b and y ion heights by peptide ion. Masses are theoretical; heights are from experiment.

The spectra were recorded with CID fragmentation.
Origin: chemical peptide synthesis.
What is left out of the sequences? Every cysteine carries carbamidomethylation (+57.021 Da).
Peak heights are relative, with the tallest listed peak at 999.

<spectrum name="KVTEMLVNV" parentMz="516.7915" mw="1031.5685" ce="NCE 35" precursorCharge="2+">
<mz>228.171 232.129 329.218 331.198 351.696 401.231 444.282 458.261 575.322 589.301 702.385 704.365 801.454 805.412 915.497</mz>
<abundance>30 430 80 200 20 110 270 739 80 220 390 70 999 50 290</abundance>
<ion>"b2+" "y2+" "b3+" "y3+" "b6++" "b7++" "y4+" "b4+" "y5+" "b5+" "b6+" "y6+" "b7+" "y7+" "b8+"</ion>
</spectrum>

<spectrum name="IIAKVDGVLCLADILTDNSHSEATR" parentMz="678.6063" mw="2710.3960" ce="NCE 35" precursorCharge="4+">
<mz>227.175 298.213 301.142 347.204 350.672 394.188 398.750 426.307 451.210 455.292 476.246 486.899 508.723 525.376 535.307 548.273 559.247 563.278 591.849 601.616 615.789 627.368 639.311 684.881 697.424 700.337 717.049 729.845 741.423 746.060 762.706 765.363 787.369 789.074 796.493 797.965 812.753 821.905 829.083 846.435 848.489 866.778 901.921 906.003 909.577 958.463 1069.607 1117.487 1118.586 1143.555 1182.692</mz>
<abundance>30 10 30 10 10 10 10 20 40 70 10 20 290 30 150 50 410 40 80 250 519 180 410 80 20 30 30 430 270 70 30 999 20 30 270 200 60 490 579 20 80 60 470 30 150 80 70 20 20 10 10</abundance>
<ion>"b2+" "b3+" "y8+++" "y3+" "y6++" "y7++" "b8++" "b4+" "y8++" "b9++" "y4+" "y13+++" "y9++" "b5+" "b10++" "y15+++" "y10++" "y5+" "b11++" "y16+++" "y11++" "b12++" "y17+++" "b13++" "b7+" "y6+" "b20+++" "y13++" "b14++" "b21+++" "y21+++" "y14++" "y7+" "b22+++" "b8+" "b15++" "b23+++" "y15++" "y23+++" "b24+++" "b16++" "y24+++" "y16++" "b17++" "b9+" "y17++" "b10+" "y10+" "b21++" "y21++" "b11+"</ion>
</spectrum>

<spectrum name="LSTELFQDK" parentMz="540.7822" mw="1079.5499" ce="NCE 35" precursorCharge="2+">
<mz>201.123 262.140 325.679 390.198 431.214 440.724 484.240 650.351 691.366 779.393 819.425 880.441 934.452 967.473</mz>
<abundance>80 100 30 90 999 150 100 320 30 220 50 430 70 150</abundance>
<ion>"b2+" "y2+" "y5++" "y3+" "b4+" "y7++" "y8++" "y5+" "b6+" "y6+" "b7+" "y7+" "b8+" "y8+"</ion>
</spectrum>

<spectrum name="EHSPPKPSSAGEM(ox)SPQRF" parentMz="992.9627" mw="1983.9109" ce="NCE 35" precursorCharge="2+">
<mz>354.141 547.299 634.331 676.341 719.343 767.870 768.343 781.366 816.396 860.426 910.409 928.441 967.430 1038.467 1125.499 1204.559 1212.531 1309.584 1437.679 1438.627 1534.732 1535.679 1631.785</mz>
<abundance>10 30 30 10 30 20 10 40 999 360 70 140 30 20 20 20 20 290 10 10 40 20 70</abundance>
<ion>"b3+" "y4+" "y5+" "b6+" "y13++" "y14++" "b15++" "y6+" "y15++" "b8+" "y7+" "y17++" "y8+" "y9+" "y10+" "b12+" "y11+" "y12+" "y13+" "b14+" "y14+" "b15+" "y15+"</ion>
</spectrum>

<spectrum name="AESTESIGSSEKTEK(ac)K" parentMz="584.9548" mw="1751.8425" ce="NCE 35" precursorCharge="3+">
<mz>201.087 288.119 317.218 489.759 518.209 574.812 618.328 682.849 733.373 776.889 841.410</mz>
<abundance>70 10 10 20 80 40 90 80 100 999 20</abundance>
<ion>"b2+" "b3+" "y2+" "y8++" "b5+" "y10++" "y11++" "y12++" "y13++" "y14++" "y15++"</ion>
</spectrum>

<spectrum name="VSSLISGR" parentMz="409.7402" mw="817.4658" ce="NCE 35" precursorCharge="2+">
<mz>175.119 187.108 232.140 274.140 316.690 319.172 360.206 387.224 432.257 500.308 545.341 587.340 632.373</mz>
<abundance>40 300 90 60 60 230 10 120 300 170 80 60 999</abundance>
<ion>"y1+" "b2+" "y2+" "b3+" "y6++" "y3+" "y7++" "b4+" "y4+" "b5+" "y5+" "b6+" "y6+"</ion>
</spectrum>

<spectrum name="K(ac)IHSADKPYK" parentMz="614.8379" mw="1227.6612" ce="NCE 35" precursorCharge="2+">
<mz>284.197 310.176 404.714 407.229 411.727 421.256 460.253 473.243 508.288 529.785 535.324 541.785 579.325 650.351 694.352 721.388 808.420 822.447 919.500 945.479 1058.563 1082.563</mz>
<abundance>80 60 100 270 20 190 40 509 110 50 799 210 110 40 999 120 380 320 20 539 10 200</abundance>
<ion>"b2+" "y2+" "y7++" "y3+" "b7++" "b3+" "b8++" "y8++" "b4+" "y9++" "y4+" "b9++" "b5+" "y5+" "b6+" "y6+" "y7+" "b7+" "b8+" "y8+" "y9+" "b9+"</ion>
</spectrum>

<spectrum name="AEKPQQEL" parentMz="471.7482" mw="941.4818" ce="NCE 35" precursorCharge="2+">
<mz>201.087 213.621 261.145 329.182 341.680 389.203 406.201 426.235 436.230 554.293 614.314 682.352 742.409 811.394</mz>
<abundance>270 20 70 210 30 160 629 70 60 220 999 350 679 390</abundance>
<ion>"b2+" "b4++" "y2+" "b3+" "b6++" "y3+" "b7++" "b4+" "y7++" "b5+" "y5+" "b6+" "y6+" "b7+"</ion>
</spectrum>

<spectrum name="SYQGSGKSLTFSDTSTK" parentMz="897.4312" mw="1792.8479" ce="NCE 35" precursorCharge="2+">
<mz>335.193 379.161 436.183 443.711 505.251 523.215 543.769 551.267 580.236 607.817 622.301 636.328 638.299 679.815 708.331 730.339 772.384 773.855 785.368 795.363 824.378 853.915 886.415 908.447 999.499 1009.495 1086.531 1156.563 1214.626 1243.595 1271.648 1358.622 1415.701 1459.670 1543.760 1546.702 1647.750</mz>
<abundance>60 40 490 20 40 50 20 140 50 10 20 20 350 60 400 20 320 20 430 180 30 140 440 100 360 140 999 100 160 80 320 569 360 90 20 60 50</abundance>
<ion>"y3+" "b3+" "b4+" "y8++" "b10++" "b5+" "y10++" "y5+" "b6+" "y11++" "b12++" "y12++" "y6+" "b13++" "b7+" "b14++" "y15++" "b15++" "y7+" "b8+" "b16++" "y16++" "y8+" "b9+" "y9+" "b10+" "y10+" "b11+" "y11+" "b12+" "y12+" "b13+" "y14+" "b14+" "y15+" "b15+" "b16+"</ion>
</spectrum>

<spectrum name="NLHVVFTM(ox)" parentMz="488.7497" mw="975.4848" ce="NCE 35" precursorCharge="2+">
<mz>166.053 228.134 267.101 365.193 375.186 406.227 414.169 464.262 513.238 563.330 612.306 710.398 749.365 811.446</mz>
<abundance>190 70 440 60 10 20 789 110 60 999 40 539 50 430</abundance>
<ion>"y1+" "b2+" "y2+" "b3+" "y6++" "b7++" "y3+" "b4+" "y4+" "b5+" "y5+" "b6+" "y6+" "b7+"</ion>
</spectrum>